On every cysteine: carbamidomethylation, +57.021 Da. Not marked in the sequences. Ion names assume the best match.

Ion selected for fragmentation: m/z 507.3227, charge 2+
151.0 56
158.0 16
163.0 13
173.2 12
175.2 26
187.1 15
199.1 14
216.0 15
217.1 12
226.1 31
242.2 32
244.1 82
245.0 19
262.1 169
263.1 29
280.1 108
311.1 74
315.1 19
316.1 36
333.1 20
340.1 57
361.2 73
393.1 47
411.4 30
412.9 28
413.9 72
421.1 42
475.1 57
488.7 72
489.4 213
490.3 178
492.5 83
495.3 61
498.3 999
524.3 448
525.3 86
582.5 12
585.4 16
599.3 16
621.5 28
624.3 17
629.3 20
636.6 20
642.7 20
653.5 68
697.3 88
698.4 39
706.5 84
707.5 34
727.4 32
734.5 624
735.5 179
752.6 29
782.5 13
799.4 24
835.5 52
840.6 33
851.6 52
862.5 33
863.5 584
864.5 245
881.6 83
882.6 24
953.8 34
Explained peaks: 151.0 y1 +K(+4), 280.1 y2 +E, 393.1 y3 +L, 490.3 y4 +P, 653.5 y5 +Y, 752.6 y6 +V, 851.6 y7 +V, 361.2 b3 +R(+6)VV, 524.3 b4 +Y, 621.5 b5 +P, 734.5 b6 +L, 863.5 b7 +E, 244.1 b2-18, 706.5 a6, 835.5 a7, 262.1 b2 or y2-18, 498.3 precursor-18^2+, 525.3 b4 13C, 735.5 b6 13C, 864.5 b7 13C
Candidate peptides: {"R(+6)VVYPLEK(+4)": "very high"}
PTMs: a heavy SILAC label on R1 and a SILAC label on K8
Monoisotopic mass: 1012.6315 Da
Precursor mass error: -0.6 ppm
Protein match: H/ACA ribonucleoprotein complex subunit DKC1 (DKC1, O60832)
Measured neutral mass: 1012.631 Da

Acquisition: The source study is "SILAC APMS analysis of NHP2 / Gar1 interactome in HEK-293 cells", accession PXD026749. The biological material was derived from Homo sapiens. Sample conditions: strain: HEK293 Flp-In T-REx; material: GFP-Trap immunoprecipitate from whole-cell extract; treatment: doxycycline induction of GFP-tagged bait; time: 3 h induction; extract: SDS-PAGE gel slices, in-gel trypsin digest; mixed silac conditions: parental control cells (light), GFP-NHP2 (medium), GFP-GAR1 (heavy). The enzyme used for digestion was trypsin. MS/MS acquired on LTQ Orbitrap Elite. Fragment m/z values are accurate only to about 0.5.